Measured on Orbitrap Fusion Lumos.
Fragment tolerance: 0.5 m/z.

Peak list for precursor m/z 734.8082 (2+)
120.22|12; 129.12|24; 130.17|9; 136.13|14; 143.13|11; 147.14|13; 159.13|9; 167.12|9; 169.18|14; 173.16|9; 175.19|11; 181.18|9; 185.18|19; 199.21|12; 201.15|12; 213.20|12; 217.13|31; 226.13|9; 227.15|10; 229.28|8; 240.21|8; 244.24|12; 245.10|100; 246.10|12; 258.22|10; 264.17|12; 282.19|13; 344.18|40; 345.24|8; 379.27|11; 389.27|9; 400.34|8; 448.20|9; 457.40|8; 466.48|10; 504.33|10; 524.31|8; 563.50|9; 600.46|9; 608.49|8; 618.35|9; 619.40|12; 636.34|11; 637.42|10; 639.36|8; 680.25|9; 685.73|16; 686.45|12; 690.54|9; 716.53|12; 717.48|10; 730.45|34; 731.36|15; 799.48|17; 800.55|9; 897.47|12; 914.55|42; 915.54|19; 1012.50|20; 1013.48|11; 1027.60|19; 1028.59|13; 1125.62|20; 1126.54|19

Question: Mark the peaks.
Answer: 147.14 (y1 +K) | 897.47 (y7) | 245.10 (b2 +DE) | 129.12 (y1-H2O) | 686.45 (y6-H3PO4) | 799.48 (y7-H3PO4) | 914.55 (y8-H3PO4) | 227.15 (b2-H2O) | 217.13 (a2) | 457.40 (b4 or y3) | 1012.50 (y8 or b9)

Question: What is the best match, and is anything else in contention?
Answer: DEIVDIDDPET(ph)K (fairly confident)

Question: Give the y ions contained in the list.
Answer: y1 and y7.

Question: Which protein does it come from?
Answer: Transient receptor potential cation channel subfamily M member 7 (TRPM7, Q96QT4), residues 605 to 616.

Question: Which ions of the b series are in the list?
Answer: b2.